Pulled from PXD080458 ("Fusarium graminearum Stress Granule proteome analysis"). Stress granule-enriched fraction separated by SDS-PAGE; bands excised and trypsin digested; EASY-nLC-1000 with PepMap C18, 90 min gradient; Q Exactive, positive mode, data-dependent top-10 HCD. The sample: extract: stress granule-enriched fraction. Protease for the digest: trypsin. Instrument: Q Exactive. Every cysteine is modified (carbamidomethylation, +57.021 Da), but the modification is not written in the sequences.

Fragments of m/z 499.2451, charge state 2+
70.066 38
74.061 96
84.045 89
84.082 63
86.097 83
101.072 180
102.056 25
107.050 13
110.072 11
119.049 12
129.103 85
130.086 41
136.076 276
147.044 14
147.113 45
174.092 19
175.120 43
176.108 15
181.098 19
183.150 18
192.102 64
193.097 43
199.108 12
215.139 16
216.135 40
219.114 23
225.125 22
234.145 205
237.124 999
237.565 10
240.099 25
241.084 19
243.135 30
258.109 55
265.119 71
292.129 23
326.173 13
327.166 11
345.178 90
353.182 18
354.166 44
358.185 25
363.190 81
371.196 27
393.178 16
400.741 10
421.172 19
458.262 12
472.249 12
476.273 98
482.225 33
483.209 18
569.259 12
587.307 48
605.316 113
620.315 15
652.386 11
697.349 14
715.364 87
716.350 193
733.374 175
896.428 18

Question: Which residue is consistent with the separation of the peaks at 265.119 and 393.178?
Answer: Measured gap 128.059 versus residue mass 128.059: a match to glutamine (Q).

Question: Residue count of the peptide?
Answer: Its length is 8 residues.

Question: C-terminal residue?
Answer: That is lysine (K).

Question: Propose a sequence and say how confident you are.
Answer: TYQELESK, probability 0.99

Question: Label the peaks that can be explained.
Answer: 147.113 -> y1, 234.145 -> y2, 363.190 -> y3, 476.273 -> y4, 605.316 -> y5, 733.374 -> y6, 265.119 -> b2, 393.178 -> b3, 129.103 -> y1-H2O, 130.086 -> y1-NH3, 216.135 -> y2-H2O, 345.178 -> y3-H2O, 458.262 -> y4-H2O, 587.307 -> y5-H2O, 715.364 -> y6-H2O, 716.350 -> y6-NH3, 358.185 -> y6-H2O 2+, 74.061 -> a1, 237.124 -> a2, 215.139 -> internal EL-CO, 225.125 -> internal EL-H2O, 240.099 -> internal QE-H2O, 243.135 -> internal EL, 258.109 -> internal QE, 292.129 -> internal YQ, 353.182 -> internal QEL-H2O, 371.196 -> internal QEL, 421.172 -> internal YQE, 84.045 -> imm(E-H2O), 84.082 -> imm(K-NH3), 86.097 -> imm(L/I), 101.072 -> imm(Q), 102.056 -> imm(E), 136.076 -> imm(Y)

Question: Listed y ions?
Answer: y1, y2, y3, y4, y5 and y6.

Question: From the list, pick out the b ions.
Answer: b2 and b3.

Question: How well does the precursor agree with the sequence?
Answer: The calculated m/z equals 499.2455; accordingly, the error equals -0.7 ppm.

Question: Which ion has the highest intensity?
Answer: The m/z 237.124 peak is a2, meaning the first 2 residues (TY), charge 1+, minus CO.